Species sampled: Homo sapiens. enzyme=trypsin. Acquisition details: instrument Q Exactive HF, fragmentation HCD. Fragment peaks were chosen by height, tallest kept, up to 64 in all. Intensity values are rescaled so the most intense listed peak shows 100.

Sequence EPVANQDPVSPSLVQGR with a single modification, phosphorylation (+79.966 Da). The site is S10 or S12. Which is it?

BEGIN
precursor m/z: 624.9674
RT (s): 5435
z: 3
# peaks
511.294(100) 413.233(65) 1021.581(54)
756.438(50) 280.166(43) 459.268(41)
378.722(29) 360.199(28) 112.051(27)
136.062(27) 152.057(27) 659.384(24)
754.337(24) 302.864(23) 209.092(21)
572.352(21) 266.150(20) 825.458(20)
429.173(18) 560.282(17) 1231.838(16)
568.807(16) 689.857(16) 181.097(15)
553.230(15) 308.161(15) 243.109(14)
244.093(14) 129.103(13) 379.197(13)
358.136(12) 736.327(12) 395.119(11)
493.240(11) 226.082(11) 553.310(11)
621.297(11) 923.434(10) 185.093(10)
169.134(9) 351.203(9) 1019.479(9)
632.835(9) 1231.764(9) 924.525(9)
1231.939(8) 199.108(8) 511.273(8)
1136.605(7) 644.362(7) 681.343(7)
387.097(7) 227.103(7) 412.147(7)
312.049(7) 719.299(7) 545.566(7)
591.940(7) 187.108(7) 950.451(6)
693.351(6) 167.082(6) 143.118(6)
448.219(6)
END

With the modification on S10 there is a fit to y7^2 at 378.722, y6 at 659.384 and y7 at 756.438; with it on S12 there is not. Modification site S10, peptide EPVANQDPVS[Phospho]PSLVQGR.

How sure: very high, 99%
Peak labels: 511.294: y10-H3PO4^2, 413.233: y8-H3PO4^2, 1021.581: y10-H3PO4, 756.438: y7, 459.268: y4, 378.722: y7^2, 360.199: y3, 659.384: y6, 754.337: b7, 209.092: b2-H2O, 572.352: y5, 825.458: y8-H3PO4, 429.173: ANQD internal, 560.282: y10^2, 568.807: y11-H3PO4^2, 689.857: y13-H3PO4^2, 308.161: b3-H2O, 243.109: NQ internal, 244.093: QD internal, 379.197: b4-H2O, 358.136: NQD internal, 736.327: b7-H2O, 493.240: b5-H2O, 621.297: b6-H2O, 923.434: y8, 185.093: PS internal, 1019.479: b10-H3PO4, 632.835: y12-H3PO4^2, 924.525: y9-H3PO4, 199.108: a2, 1136.605: y11-H3PO4, 227.103: b2, 950.451: b9, 167.082: PS-H2O internal